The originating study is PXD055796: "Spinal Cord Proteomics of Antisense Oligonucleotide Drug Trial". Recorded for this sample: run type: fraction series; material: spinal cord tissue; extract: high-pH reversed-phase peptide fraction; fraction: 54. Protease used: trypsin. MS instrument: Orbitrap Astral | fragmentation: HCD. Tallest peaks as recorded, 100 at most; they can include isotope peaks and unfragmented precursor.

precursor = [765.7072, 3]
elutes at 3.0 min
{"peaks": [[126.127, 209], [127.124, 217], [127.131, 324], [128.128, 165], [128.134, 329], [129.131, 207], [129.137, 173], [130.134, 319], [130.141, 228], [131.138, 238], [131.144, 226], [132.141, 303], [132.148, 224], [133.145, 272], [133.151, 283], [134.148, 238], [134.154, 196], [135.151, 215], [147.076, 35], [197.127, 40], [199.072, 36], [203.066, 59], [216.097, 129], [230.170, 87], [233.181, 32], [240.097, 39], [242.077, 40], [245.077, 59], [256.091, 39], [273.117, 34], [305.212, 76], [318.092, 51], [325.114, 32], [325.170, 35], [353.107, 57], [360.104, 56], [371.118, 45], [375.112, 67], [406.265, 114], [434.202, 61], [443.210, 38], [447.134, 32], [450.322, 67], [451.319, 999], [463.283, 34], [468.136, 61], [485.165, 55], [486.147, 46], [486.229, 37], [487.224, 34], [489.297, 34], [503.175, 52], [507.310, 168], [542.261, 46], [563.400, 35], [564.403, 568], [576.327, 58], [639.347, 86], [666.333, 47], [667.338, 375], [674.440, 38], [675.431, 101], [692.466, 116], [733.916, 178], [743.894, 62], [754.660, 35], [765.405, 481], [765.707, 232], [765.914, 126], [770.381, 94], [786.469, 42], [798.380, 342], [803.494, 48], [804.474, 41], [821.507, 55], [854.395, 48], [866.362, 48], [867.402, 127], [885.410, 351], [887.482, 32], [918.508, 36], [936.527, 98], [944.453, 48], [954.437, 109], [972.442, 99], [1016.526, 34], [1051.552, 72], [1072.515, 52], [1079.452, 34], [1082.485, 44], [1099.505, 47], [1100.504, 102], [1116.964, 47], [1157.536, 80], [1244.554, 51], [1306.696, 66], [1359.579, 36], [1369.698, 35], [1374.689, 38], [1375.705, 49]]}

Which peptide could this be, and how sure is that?
[+304.2071]-TTC[+57.0215]MSSQGSDDEQIK[+304.2071]
Assignment confidence: 99%
Lower-ranked matches: none

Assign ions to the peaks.
451.319 is y1+, 564.403 is y2+, 692.466 is y3+, 821.507 is y4+, 936.527 is y5+, 1051.552 is y6+, 406.265 is b1+, 507.310 is b2+, 667.338 is b3+, 798.380 is b4+, 885.410 is b5+, 972.442 is b6+, 1100.504 is b7+, 1157.536 is b8+, 1244.554 is b9+, 1359.579 is b10+, 675.431 is y3-NH3+, 803.494 is y4-H2O+, 804.474 is y4-NH3+, 918.508 is y5-H2O+, 489.297 is b2-H2O+, 867.402 is b5-H2O+, 954.437 is b6-H2O+, 1082.485 is b7-H2O+, 639.347 is a3+, 770.381 is a4+, 944.453 is a6+, 765.707 is precursor+++, 203.066 is SD internal, 216.097 is SQ internal, 245.077 is DE internal, 273.117 is SQG internal, 318.092 is SDD internal, 360.104 is DDE internal, 375.112 is GSDD internal, 447.134 is SDDE internal, 305.212 is whole tag, 126.127 is reporter ion, 127.124 is reporter ion, 127.131 is reporter ion, 128.128 is reporter ion, 128.134 is reporter ion, 129.131 is reporter ion, 129.137 is reporter ion, 130.134 is reporter ion, 130.141 is reporter ion, 131.138 is reporter ion, 131.144 is reporter ion, 132.141 is reporter ion, 132.148 is reporter ion, 133.145 is reporter ion, 133.151 is reporter ion, 134.148 is reporter ion, 134.154 is reporter ion, 135.151 is reporter ion

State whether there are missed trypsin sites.
No.

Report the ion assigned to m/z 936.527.
m/z 936.527 represents y5+, namely the last 5 residues (DEQIK), charge 1+.

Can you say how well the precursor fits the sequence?
The expected m/z is 765.7078, making the error -0.8 ppm.

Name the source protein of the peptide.
Septin-10 (SEPTIN10, Q9P0V9), residues 20 to 34.